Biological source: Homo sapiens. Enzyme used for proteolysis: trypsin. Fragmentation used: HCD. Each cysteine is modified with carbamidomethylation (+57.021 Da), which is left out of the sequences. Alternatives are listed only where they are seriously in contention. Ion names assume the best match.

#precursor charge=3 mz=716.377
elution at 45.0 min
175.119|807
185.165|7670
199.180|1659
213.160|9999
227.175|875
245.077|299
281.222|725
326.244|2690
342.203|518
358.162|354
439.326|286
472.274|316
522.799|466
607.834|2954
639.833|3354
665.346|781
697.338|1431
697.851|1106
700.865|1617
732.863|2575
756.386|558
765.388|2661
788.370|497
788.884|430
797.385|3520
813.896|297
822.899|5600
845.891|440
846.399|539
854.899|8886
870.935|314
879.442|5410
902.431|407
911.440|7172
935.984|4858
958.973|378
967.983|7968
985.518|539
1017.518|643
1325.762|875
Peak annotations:
y1 +R	175.119
y9^2	472.274
y10^2 +T	522.799
y12^2 +SM[Oxidation]	639.833
y14^2 +AD	732.863
y15^2 +E	797.385
y16^2 +D	854.899
y17^2 +L	911.440
y18^2 +I	967.983
y19^2 +V	1017.518
b2 +IV	213.160
b3 +I	326.244
b4 +L	439.326
y12-CH4SO^2	607.834
y14-CH4SO^2	700.865
y15-CH4SO^2	765.388
y16-CH4SO^2	822.899
y16-H2O^2	845.891
y17-CH4SO^2	879.442
y17-H2O^2	902.431
y18-CH4SO^2	935.984
y18-H2O^2	958.973
y19-CH4SO^2	985.518
a2	185.165
internal IL-CO	199.180
internal IL	227.175
internal DE	245.077
internal ILD	342.203
internal LDE	358.162
y16-H2O^2 13C	846.399
Rank 1: IVILDEADSM[Oxidation]TSAAQAALRR - almost certain, 99%
Mods: oxidation on M10 | Molecular formula: C89H155N27O32S | Protein: Replication factor C subunit 4 (RFC4, P35249) | Observed mass: 2146.109 Da | Order not shown by the fragments: A7-D8, S9-M10, S12-R19